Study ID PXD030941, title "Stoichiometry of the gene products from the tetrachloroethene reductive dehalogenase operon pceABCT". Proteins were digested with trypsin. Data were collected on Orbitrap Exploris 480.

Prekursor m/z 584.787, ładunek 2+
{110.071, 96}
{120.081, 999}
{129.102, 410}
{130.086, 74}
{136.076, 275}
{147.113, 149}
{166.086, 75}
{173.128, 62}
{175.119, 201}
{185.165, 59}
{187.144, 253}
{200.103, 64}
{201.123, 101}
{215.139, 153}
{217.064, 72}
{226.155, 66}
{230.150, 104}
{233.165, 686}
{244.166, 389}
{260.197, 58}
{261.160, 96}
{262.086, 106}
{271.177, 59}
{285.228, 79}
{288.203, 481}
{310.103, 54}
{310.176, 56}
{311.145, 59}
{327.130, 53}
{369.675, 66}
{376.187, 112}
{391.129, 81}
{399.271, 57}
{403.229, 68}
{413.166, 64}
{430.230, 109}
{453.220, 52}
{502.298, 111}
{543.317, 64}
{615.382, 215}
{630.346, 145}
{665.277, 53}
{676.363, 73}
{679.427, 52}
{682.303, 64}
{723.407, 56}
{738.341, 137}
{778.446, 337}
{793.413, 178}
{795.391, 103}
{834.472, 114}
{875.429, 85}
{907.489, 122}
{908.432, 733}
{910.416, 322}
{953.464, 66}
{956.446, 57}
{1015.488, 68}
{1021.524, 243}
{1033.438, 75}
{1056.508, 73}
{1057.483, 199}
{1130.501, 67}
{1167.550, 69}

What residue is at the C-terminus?
Arginine, written R.

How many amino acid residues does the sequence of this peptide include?
Residue count: 9.

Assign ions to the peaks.
175.12 -> y1+, 288.20 -> y2+, 403.23 -> y3+, 502.30 -> y4+, 615.38 -> y5+, 778.45 -> y6+, 907.49 -> y7+, 1021.52 -> y8+, 262.09 -> b2+, 391.13 -> b3+, 271.18 -> y2-NH3+, 327.13 -> b3-CH4SO+, 136.08 -> imm Y

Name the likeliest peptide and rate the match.
M[Oxidation]NEYLVDIR
Estimated confidence: high, 99%
Other contenders: nothing close

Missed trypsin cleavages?
Count: 0.

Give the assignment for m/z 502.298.
m/z 502.298, ion y4+, the last 4 residues (VDIR), charge 1+.